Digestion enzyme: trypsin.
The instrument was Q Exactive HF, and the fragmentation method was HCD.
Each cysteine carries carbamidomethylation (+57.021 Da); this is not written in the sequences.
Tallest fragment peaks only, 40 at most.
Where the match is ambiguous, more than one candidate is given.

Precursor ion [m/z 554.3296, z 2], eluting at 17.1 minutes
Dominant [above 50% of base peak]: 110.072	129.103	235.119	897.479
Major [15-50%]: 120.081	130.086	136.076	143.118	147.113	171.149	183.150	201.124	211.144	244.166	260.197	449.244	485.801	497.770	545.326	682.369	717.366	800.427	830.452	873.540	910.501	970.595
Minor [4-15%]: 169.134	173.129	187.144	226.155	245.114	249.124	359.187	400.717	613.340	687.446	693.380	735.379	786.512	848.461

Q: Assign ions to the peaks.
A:
147.113	y1 +K
260.197	y2 +L
687.446	y6
786.512	y7 +V
873.540	y8 +S
970.595	y9 +P
485.801	y9^2
235.119	b2 +HP
735.379	b7
848.461	b8 +I
129.103	y1-H2O
130.086	y1-NH3
717.366	b7-H2O
359.187	b7-H2O^2
830.452	b8-H2O
545.326	precursor-H2O^2
173.129	int. LS-CO
201.124	int. LS
110.072	imm H

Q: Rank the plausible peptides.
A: HPSVNLSILK (confidence 99%)